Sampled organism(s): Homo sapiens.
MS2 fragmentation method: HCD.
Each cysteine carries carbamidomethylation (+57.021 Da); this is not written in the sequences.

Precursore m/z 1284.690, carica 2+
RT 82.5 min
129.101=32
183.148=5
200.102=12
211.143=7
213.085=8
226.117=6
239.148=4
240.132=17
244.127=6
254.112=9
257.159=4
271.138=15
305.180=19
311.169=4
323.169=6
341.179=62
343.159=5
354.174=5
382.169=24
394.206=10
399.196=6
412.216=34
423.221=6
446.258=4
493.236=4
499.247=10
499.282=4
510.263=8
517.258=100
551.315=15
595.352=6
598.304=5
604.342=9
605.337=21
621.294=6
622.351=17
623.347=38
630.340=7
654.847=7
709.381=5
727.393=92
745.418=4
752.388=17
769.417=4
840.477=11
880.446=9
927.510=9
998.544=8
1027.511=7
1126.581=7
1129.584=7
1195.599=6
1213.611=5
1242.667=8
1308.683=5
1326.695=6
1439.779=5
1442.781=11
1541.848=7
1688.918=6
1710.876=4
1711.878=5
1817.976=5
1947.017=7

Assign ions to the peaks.
y3 +KAS = 305.180, y5 +PD = 517.258, y6 +L = 630.340, y7 +P = 727.393, y8 +I = 840.477, y9 +S = 927.510, y10 +A = 998.544, y11 +M = 1129.584, y12 +L = 1242.667, y14 +SI = 1442.781, y15 +V = 1541.848, y16 +F = 1688.918, b3 +[Gln->pyro-Glu]-QAA = 254.112, b4 +Q = 382.169, b5 +K = 510.263, b6 +L = 623.347, b7 +E = 752.388, b8 +Q = 880.446, b9 +F = 1027.511, b10 +V = 1126.581, b11 +S = 1213.611, b12 +I = 1326.695, b13 +L = 1439.779, y5-18 = 499.247, y7-18 = 709.381, b5-17 = 493.236, b6-18 = 605.337, b11-18 = 1195.599, b12-18 = 1308.683, b12-18^2+ = 654.847, b16-18 = 1710.876, a3 = 226.117, a4 = 354.174, a6 = 595.352, int IP-28 = 183.148, int AQ = 200.102, int IP = 211.143, int PD = 213.085, int DK = 244.127, int QK = 257.159, int AAQ = 271.138, int PDK = 341.179, int PDKA = 412.216, int PLPD = 423.221, int QKLE = 499.282, int PLPDK = 551.315, int PLPDKA = 622.351, b16-18 iso1 = 1711.878

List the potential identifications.
1) [Gln->pyro-Glu]-QAAQKLEQFVSILMASIPLPDKAS - firm

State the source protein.
Purine nucleoside phosphorylase (PNP, P00491), residues 266 to 289.

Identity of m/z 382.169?
m/z 382.169 is identified as b4, representing the first 4 residues (QAAQ), charge 1+.

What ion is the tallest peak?
Peak m/z 517.258 -> y5: the last 5 residues (PDKAS), charge 1+.